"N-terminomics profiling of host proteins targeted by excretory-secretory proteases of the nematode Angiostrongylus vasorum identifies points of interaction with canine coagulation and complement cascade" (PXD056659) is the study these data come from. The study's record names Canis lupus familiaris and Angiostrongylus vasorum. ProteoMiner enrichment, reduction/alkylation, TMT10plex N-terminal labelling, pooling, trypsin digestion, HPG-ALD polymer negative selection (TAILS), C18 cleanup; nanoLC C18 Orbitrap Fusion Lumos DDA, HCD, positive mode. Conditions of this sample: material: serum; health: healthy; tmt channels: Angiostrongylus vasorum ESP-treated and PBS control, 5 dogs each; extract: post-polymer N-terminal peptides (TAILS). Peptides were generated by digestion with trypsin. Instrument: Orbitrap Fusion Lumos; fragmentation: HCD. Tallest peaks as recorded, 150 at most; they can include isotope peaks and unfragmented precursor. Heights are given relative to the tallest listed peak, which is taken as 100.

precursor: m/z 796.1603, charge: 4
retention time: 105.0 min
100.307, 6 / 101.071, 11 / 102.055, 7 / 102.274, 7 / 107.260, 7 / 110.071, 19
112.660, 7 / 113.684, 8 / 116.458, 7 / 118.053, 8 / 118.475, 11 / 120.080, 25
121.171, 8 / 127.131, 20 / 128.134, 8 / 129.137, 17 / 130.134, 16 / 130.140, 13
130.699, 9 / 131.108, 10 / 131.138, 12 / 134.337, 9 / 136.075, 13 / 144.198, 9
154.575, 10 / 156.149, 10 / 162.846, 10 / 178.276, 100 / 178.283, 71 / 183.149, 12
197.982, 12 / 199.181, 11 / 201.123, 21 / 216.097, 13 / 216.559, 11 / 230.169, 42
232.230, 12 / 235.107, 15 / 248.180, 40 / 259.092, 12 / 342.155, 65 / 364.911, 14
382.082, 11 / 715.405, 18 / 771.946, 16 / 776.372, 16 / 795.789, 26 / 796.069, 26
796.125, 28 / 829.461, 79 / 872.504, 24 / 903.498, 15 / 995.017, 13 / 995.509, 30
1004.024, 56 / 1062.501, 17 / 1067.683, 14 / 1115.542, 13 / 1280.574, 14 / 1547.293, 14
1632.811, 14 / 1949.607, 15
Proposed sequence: (+229.16)-QK(+229.16)TGLDSPSGIDFSDITANSFTVHW
P(correct): 90%
Modified residues: a TMT 6/10/11-plex tag on the N-terminus and a TMT 6/10/11-plex tag on K2
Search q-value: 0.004
Order not fixed by the main ion series: Q1-G10, F13-D15, T17-N19, S20-V23, H24-W25
Interpreted peaks:
- b12++, 829.46
- y2, 342.16
- b15++, 1004.02
- intact tag, 230.17
- b15-NH3++, 995.51
- Imm-F, 120.08
- reporter ion, 127.13
- Imm-H, 110.07
- b10++, 715.41
- reporter ion, 129.14
- y9, 1062.50
- y6, 776.37
- b11++, 771.95
- reporter ion, 130.13
- b15-H2O++, 995.02
- reporter ion, 130.14
- reporter ion, 131.14
- Imm-Q, 101.07
- reporter ion, 128.13